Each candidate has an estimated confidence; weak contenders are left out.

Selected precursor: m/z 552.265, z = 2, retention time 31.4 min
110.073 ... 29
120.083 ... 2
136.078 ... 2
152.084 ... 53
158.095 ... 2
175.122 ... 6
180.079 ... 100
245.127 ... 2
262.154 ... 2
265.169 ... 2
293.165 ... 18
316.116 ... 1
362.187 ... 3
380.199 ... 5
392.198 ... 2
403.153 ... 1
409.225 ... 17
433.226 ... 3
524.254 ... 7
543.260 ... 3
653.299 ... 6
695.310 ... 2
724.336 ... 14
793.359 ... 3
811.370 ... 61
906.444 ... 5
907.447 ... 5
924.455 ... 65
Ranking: {"(ac)-HLSAEDFSR": "99%"}
Formula: C47H70N14O17
Calculated mass: 1102.5043 Da
Cleavages seen: 8 of 8
Protein's organism: Homo sapiens
Order not fixed by the main ion series: none
Ion assignments: 110.07 (H immonium); 120.08 (F immonium); 152.08 (a(1)); 158.10 (y(1)-NH3); 175.12 (y(1)); 180.08 (b(1)); 245.13 (y(2)-NH3); 262.15 (y(2)); 265.17 (a(2)); 293.17 (b(2)); 316.12 (internal AED); 362.19 (b(3)-H2O); 380.20 (b(3)); 392.20 (y(3)-NH3); 403.15 (internal SAED); 409.23 (y(3)); 433.23 (b(4)-H2O); 524.25 (y(4)); 543.26 (precursor-H2O 2+); 653.30 (y(5)); 695.31 (b(6)); 724.34 (y(6)); 793.36 (y(7)-H2O); 811.37 (y(7)); 906.44 (y(8)-H2O); 907.45 (y(8)-H2O M+1); 924.46 (y(8))

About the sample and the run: Derived from Homo sapiens. Proteins were cut into peptides with trypsin. How were the ions fragmented? By HCD.